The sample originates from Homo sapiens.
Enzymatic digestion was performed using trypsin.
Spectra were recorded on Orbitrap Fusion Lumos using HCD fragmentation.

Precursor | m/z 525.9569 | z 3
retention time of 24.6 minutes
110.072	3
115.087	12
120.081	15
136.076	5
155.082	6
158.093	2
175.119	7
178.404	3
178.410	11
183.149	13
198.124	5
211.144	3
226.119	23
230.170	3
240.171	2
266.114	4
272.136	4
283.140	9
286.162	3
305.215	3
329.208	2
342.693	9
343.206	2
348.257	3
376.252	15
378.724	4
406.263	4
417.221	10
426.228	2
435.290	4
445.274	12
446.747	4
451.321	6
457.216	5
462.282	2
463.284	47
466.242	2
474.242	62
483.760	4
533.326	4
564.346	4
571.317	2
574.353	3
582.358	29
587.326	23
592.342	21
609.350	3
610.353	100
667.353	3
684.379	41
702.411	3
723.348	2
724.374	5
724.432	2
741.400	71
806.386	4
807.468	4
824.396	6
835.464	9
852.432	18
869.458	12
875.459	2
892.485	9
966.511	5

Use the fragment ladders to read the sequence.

The uncharged mass of the precursor at m/z 525.9569 (3+) is 1574.849 Da.

Here is the y series, read from the C-terminus and starting from water plus a proton (19.018):
y1 175.119: +156.101 = R
y ion 417.221: +242.102 = possibly N + Q (order not shown)
y ion 474.242: +57.021 = G
y ion 587.326: +113.084 = L/I
y ion 684.379: +97.053 = P
y ion 741.400: +57.021 = G
y ion 869.458: +128.058 = Q
y ion 966.511: +97.053 = P
Mass difference, last y ion to MH+: 609.35 = a gap that this step does not resolve

The b ladder begins at 1.007 (a proton) and is read from the N-terminus:
b1 376.252: +375.245 = A with the terminal +304.21
b2 463.284: +87.032 = S
b3 610.353: +147.069 = F
b5 835.464: +225.111 = possibly P + Q (order not shown)
b6 892.485: +57.021 = G

Combined: (tmtpro)-ASFPQGPLG[gap 242.102]R. These steps give only the mass of each gap. Read L as L or I.

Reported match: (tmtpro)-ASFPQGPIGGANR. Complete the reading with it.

GAN weighs 242.102, for the gap of 242.102.
The whole peptide comes to 1574.849 Da, against 1574.849 measured.

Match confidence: 0.99
Assignments: y1 (175.119); y4 (417.221); y5 (474.242); y6 (587.326); y7 (684.379); y7^2+ (342.693); y8 (741.400); y9 (869.458); y10 (966.511); y10^2+ (483.760); b1 (376.252); b2 (463.284); b3 (610.353); b5 (835.464); b6 (892.485); y1-NH3 (158.093); y2-NH3 (272.136); y5-NH3 (457.216); y7-NH3 (667.353); y8-NH3 (724.374); y9-NH3 (852.432); b2-H2O (445.274); b3-H2O (592.342); b6-NH3 (875.459); a1 (348.257); a2 (435.290); a3 (582.358); a5 (807.468); int. GP (155.082); int. PI-CO (183.149); int. PQ-CO (198.124); int. PI (211.144); int. PQ (226.119); int. PQG (283.140); immonium F (120.081); intact tag (305.215)